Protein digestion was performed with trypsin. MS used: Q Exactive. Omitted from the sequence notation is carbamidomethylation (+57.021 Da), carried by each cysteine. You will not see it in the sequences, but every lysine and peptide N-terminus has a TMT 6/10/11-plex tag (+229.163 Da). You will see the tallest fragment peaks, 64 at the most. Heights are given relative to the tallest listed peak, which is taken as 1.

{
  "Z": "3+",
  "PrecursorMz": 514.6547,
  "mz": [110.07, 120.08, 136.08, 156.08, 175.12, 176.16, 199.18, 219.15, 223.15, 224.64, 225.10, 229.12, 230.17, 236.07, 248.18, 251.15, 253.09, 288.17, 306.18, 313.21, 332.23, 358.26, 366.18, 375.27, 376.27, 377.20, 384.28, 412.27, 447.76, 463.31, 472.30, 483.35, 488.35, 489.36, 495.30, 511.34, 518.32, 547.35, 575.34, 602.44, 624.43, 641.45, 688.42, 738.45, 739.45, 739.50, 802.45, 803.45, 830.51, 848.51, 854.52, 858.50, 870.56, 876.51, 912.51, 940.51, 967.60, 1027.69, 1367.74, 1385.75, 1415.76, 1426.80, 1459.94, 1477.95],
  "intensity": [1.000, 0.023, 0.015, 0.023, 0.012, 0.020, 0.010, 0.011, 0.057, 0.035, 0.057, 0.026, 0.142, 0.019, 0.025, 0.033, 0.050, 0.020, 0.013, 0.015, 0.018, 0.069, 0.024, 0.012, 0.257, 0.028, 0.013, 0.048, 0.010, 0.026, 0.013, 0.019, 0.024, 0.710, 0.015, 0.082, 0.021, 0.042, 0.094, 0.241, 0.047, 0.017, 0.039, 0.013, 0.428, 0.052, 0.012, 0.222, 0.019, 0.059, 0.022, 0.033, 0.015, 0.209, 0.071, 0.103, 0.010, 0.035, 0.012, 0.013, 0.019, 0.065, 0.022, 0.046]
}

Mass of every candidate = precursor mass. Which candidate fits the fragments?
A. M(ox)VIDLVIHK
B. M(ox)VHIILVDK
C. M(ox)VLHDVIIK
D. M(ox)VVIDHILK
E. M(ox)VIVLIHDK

D

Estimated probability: 99%
Assignments: imm(H) (110.07); int(HI-28) (223.15); int(DH-28) (225.10); int(ID) (229.12); cleaved tag (230.17); int(HI) (251.15); int(DH) (253.09); y1-18 (358.26); int(IDH) (366.18); y1 (376.27); b1 (377.20); b2-64 (412.27); y2 (489.36); b3-64 (511.34); a3 (547.35); b3 (575.34); y3 (602.44); b4-64 (624.43); b4 (688.42); b5-64 (739.45); y4 (739.50); b5 (803.45); y5 (854.52); b6-64 (876.51); a6 (912.51); b6 (940.51); y6 (967.60)